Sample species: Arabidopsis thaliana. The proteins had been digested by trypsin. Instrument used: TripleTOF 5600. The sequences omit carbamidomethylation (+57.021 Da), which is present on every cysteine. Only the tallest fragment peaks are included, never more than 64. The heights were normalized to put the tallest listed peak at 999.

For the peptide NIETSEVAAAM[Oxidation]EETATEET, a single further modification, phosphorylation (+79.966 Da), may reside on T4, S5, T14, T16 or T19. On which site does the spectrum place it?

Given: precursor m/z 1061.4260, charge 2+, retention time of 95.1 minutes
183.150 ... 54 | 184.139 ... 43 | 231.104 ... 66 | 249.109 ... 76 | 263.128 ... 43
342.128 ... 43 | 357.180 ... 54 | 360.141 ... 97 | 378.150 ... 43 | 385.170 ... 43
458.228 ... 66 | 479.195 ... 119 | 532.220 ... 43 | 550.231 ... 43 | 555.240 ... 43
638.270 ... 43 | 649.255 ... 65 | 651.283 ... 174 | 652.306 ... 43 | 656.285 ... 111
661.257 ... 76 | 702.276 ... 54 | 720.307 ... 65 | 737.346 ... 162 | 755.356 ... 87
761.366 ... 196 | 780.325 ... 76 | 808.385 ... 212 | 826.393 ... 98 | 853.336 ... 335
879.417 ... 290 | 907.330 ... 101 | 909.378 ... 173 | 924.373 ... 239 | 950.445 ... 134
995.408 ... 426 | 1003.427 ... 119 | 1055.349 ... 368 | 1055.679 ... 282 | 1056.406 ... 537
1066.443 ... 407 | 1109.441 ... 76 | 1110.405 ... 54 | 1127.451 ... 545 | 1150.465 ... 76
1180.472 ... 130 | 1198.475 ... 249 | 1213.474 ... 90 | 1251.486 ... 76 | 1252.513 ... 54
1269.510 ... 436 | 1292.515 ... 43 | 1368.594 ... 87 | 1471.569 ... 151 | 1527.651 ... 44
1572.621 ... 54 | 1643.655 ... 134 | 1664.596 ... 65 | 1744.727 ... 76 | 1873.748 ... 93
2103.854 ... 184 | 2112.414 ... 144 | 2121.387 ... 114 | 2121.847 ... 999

It is on S5, making the peptide NIETS[Phospho]EVAAAM[Oxidation]EETATEET. Putting the modification on S5 matches b4 at 458.228 and y15 at 1664.596; putting it on T4 does not. The modification must be on S5, not on T14, to fit y9 at 1056.406, y10 at 1127.451 and y12 at 1269.510. The fragment evidence, y9 at 1056.406, y10 at 1127.451 and y12 at 1269.510, agrees with S5 but not with T16.

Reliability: probable
Peak annotations: y2 = 249.109 | b3 = 357.180 | y3-H2O = 360.141 | y3 = 378.150 | b4 = 458.228 | y4 = 479.195 | y5-H2O = 532.220 | y5 = 550.231 | y6 = 651.283 | b6-H3PO4 = 656.285 | b7-H3PO4 = 755.356 | y7 = 780.325 | b8-H3PO4 = 826.393 | b7 = 853.336 | b8-NH3 = 907.330 | y8 = 909.378 | b8 = 924.373 | b9 = 995.408 | y9 = 1056.406 | b10 = 1066.443 | y10-H2O = 1109.441 | y10 = 1127.451 | y11-H2O = 1180.472 | y11 = 1198.475 | b11 = 1213.474 | y12-H2O = 1251.486 | y12 = 1269.510 | y13 = 1368.594 | b13 = 1471.569 | b14 = 1572.621 | b15 = 1643.655 | y15 = 1664.596 | b16 = 1744.727 | b17 = 1873.748 | precursor = 2121.847